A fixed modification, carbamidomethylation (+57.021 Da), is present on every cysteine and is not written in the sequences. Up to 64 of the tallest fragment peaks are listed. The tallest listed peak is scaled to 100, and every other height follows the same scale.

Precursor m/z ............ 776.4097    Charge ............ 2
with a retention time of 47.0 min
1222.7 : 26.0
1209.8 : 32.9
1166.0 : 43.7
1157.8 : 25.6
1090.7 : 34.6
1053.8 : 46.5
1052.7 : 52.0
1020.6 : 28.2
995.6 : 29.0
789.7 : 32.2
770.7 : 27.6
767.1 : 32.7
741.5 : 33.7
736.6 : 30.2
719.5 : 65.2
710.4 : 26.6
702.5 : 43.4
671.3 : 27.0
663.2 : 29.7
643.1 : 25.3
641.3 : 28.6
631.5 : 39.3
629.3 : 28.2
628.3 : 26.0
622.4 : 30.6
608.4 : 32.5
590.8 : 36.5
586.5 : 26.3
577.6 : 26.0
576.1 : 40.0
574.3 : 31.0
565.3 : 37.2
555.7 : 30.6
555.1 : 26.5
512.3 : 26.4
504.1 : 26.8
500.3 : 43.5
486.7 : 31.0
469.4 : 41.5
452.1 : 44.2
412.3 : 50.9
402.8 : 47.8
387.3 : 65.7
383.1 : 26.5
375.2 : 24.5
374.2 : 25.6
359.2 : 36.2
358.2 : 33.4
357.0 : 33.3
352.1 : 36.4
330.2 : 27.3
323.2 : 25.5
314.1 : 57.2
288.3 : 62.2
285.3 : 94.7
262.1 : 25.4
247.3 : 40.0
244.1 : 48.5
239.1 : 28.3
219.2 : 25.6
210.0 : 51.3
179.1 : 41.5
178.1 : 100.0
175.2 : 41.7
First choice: SAEVLGAHGVVVEER, 0.99
Precursor mass error: -0.3 ppm; Intensity explained: 16%; Bond coverage: 8 of 14; Protein: RNA methyltransferase, TrmH family (DR_0748, Q9RWC1); Residues: 112-126; Species: Deinococcus radiodurans; Measured neutral mass: 1550.805 Da; Residues the ladder does not order: S1-E3, H8-V10, V12-E14
Marked peaks: y_1 = 175.2; b_3 = 288.3; b_4 = 387.3; b_5 = 500.3; b_7 = 628.3; y_5 = 631.5; y_9 = 995.6; b_11 = 1020.6; y_10 = 1052.7

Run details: The protein sample was treated with trypsin for digestion. The fragments were produced by HCD. Expect fragment mass errors of up to 0.5 m/z.